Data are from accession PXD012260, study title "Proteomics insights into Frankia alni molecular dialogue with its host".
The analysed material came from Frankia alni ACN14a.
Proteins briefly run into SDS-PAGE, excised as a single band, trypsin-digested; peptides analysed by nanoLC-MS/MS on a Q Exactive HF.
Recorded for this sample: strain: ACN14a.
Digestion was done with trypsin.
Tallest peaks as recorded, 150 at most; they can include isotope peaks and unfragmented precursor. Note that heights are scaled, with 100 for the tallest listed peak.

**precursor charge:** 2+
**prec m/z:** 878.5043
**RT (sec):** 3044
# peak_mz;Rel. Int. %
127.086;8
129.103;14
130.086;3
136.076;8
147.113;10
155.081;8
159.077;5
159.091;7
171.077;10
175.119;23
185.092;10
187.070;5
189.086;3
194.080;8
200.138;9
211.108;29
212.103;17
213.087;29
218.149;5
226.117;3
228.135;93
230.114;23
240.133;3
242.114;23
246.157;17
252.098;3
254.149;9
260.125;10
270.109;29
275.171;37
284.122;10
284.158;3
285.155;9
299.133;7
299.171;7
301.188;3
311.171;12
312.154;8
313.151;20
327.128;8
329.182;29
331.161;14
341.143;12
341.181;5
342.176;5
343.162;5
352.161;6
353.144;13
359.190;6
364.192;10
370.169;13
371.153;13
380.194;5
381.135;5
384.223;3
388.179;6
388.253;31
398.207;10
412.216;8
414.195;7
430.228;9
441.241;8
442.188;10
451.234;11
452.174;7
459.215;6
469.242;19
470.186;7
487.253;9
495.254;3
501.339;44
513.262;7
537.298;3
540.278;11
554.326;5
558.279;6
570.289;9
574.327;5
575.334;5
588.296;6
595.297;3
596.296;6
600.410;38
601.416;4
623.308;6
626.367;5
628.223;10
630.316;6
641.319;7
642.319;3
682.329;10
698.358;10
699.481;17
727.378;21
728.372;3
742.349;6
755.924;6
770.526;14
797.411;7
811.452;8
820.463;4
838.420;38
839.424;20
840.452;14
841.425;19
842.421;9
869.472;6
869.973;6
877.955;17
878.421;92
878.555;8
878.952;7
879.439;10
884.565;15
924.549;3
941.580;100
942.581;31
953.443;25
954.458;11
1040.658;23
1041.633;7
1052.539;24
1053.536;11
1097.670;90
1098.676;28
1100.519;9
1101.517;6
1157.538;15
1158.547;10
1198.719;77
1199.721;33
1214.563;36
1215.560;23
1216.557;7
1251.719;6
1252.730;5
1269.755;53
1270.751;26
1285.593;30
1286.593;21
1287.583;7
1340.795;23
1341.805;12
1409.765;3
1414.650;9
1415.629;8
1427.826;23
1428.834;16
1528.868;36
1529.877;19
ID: VQTSAATGVGNAVVLLGAK 99%
Molecular formula: C76H134N22O25
Calculated mass: 1754.9890 Da
Error: +2.8 ppm
Intensity explained: 52%
Bond coverage: 16 of 18
Source protein: Phosphoribosylformylglycinamidine synthase subunit PurL (purL, Q0RB35)
Taxon: Frankia alni
Residues the ladder does not order: V1-Q2, N11-A12
Fragment matches:
- y1, 147.11
- y2, 218.15
- y3, 275.17
- y4, 388.25
- y5, 501.34
- y6, 600.41
- y7, 699.48
- y9, 884.57
- y10, 941.58
- y11, 1040.66
- y12, 1097.67
- y13, 1198.72
- y14, 1269.76
- y15, 1340.80
- y16, 1427.83
- y17, 1528.87
- b2, 228.14
- b3, 329.18
- b5, 487.25
- y1-H2O, 129.10
- y1-NH3, 130.09
- y10-NH3, 924.55
- y18-NH3(2+), 820.46
- b2-NH3, 211.11
- b3-H2O, 311.17
- b3-NH3, 312.15
- b4-H2O, 398.21
- b5-H2O, 469.24
- b6-H2O, 540.28
- b9-H2O, 797.41
- a2, 200.14
- a3, 301.19
- internal-SA, 159.08
- internal-TS-H2O, 171.08
- internal-TS, 189.09
- internal-QT-H2O, 212.10
- internal-QT, 230.11
- internal-TSA-H2O, 242.11
- internal-TSA, 260.13
- internal-NAV, 285.16
- internal-TSAA, 331.16
- internal-VGNA, 342.18
- internal-NAVV, 384.22
- y6 13C, 601.42
- y10 13C, 942.58
- y12 13C, 1098.68
- y13 13C, 1199.72
- y14 13C, 1270.75
- y15 13C, 1341.81
- y16 13C, 1428.83
- y17 13C, 1529.88